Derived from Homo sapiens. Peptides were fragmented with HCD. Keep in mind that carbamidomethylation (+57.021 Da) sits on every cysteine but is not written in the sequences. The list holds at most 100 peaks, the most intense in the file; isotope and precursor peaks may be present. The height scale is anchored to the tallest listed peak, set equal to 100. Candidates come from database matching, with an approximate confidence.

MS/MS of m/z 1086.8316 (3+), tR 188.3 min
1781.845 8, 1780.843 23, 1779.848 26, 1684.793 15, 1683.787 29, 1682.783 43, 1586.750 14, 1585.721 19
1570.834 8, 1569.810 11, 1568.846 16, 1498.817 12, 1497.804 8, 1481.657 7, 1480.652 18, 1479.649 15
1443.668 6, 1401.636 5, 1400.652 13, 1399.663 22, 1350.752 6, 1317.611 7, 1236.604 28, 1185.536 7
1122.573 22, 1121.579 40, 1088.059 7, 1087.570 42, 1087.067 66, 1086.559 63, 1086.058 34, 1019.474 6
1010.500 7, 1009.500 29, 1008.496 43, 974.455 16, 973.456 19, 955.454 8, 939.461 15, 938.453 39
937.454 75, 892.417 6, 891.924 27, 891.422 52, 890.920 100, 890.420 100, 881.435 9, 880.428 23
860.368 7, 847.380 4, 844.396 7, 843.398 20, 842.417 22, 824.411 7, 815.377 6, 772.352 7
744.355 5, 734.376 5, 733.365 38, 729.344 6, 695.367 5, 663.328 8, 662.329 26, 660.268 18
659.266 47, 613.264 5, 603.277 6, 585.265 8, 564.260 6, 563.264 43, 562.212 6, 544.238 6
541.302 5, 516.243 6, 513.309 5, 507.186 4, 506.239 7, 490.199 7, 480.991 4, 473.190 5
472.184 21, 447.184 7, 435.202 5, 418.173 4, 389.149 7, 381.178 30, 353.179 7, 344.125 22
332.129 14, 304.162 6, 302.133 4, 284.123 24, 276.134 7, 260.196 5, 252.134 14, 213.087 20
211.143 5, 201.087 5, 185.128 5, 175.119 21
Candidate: ALLGGETAEMPDMYPPGEYDLAGFAVGAMER
Probability: 0.99
Calculated monoisotopic mass: 3257.4719 Da; Mass error: +0.3 ppm; Bonds covered: 21 of 30; Taxon: Homo sapiens
Peak labels: 890.42 (y17++); 890.92 (y17++ isotope); 937.45 (y9+); 891.42 (y17++ 2nd isotope); 659.27 (int PPGEYD); 1008.50 (y10+); 563.26 (y5+); 1682.78 (y16+); 1121.58 (y11+); 938.45 (y9+ isotope); 733.37 (y7+); 381.18 (int PPGE); 1009.50 (y10+ isotope); 1683.79 (y16+ isotope); 1236.60 (y12+); 891.92 (y17++ 3rd isotope); 662.33 (y6+); 1779.85 (y17+); 284.12 (int PGE); 1780.84 (y17+ isotope); 880.43 (y8+); 1122.57 (y11+ isotope); 842.42 (b9+); 1399.66 (y13+); 344.13 (int MPD); 175.12 (y1+); 213.09 (int PD); 1585.72 (y15+); 973.46 (b10+); 660.27 (int PPGEYD isotope); 1480.65 (b14+ isotope); 974.46 (b10+ isotope); 1479.65 (b14+); 1684.79 (y16+ 2nd isotope); 939.46 (y9+ 2nd isotope); 332.13 (int AEM); 252.13 (int PPG); 881.44 (y8+ isotope); 663.33 (y6+ isotope); 955.45 (b10-H2O+); 1781.85 (y17+ 2nd isotope); 389.15 (int GAME); 1010.50 (y10+ 2nd isotope); 447.18 (int PGEY); 506.24 (y4+); 276.13 (int AGF); 1185.54 (b12+); 1481.66 (b14+ 2nd isotope); 824.41 (b9-H2O+); 544.24 (int PPGEY); 304.16 (y2+); 562.21 (int PGEYD); 435.20 (y3+); 185.13 (b2+); 201.09 (int AE); 695.37 (b8-H2O+); 541.30 (b6+); 302.13 (int ETA); 418.17 (y3-NH3+)